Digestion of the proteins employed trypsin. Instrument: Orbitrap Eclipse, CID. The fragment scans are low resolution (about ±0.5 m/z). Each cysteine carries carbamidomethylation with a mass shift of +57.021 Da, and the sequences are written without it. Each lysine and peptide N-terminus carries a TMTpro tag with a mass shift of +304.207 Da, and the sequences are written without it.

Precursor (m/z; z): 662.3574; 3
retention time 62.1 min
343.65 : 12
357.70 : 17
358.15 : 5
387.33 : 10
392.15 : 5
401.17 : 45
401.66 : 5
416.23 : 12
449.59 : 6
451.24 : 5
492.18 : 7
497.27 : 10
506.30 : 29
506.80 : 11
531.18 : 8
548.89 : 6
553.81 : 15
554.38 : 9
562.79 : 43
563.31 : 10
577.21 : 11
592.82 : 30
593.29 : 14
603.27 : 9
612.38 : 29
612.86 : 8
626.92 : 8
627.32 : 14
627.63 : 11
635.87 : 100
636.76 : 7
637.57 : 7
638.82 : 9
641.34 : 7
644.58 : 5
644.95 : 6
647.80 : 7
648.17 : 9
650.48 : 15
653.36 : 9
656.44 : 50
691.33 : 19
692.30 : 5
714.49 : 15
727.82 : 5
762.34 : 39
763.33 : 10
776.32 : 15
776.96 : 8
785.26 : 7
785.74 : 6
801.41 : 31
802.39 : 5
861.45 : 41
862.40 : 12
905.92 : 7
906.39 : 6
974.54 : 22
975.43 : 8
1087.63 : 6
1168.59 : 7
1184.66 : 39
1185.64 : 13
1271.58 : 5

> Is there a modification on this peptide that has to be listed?
No reportable modification.

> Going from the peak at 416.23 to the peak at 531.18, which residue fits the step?
The separation is 114.95, consistent with aspartate (D) at residue mass 115.03.

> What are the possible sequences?
SQGHSPLLVACDLQR
Est. probability: 0.99
Runners-up: none

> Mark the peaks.
656.44 precursor-H2O+++, 401.17 b5++, 562.79 b8++, 861.45 y7, 1184.66 y10, 762.34 y6, 801.41 b5, 592.82 y10++, 506.30 b7++, 612.38 b9++, 974.54 y8, 691.33 y5, 357.70 b4++, 553.81 b8-H2O++, 714.49 b4, 627.32 y11-H2O++, 1185.64 y10 isotope, 416.23 y3, 862.40 y7 isotope, 577.21 b3, 497.27 b7-H2O++, 763.33 y6 isotope, 648.17 b10++, 531.18 y4, 975.43 y8 isotope, 905.92 b14++, 1087.63 y9, 802.39 b5 isotope, 692.30 y5 isotope, 1271.58 y11, 727.82 b11++

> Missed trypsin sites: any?
No missed cleavages.

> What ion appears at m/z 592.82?
Peak at m/z 592.82, assigned y10++: the last 10 residues (PLLVACDLQR), charge 2+.

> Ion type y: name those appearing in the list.
y3, y4, y5, y6, y7, y8, y9, y10 and y11.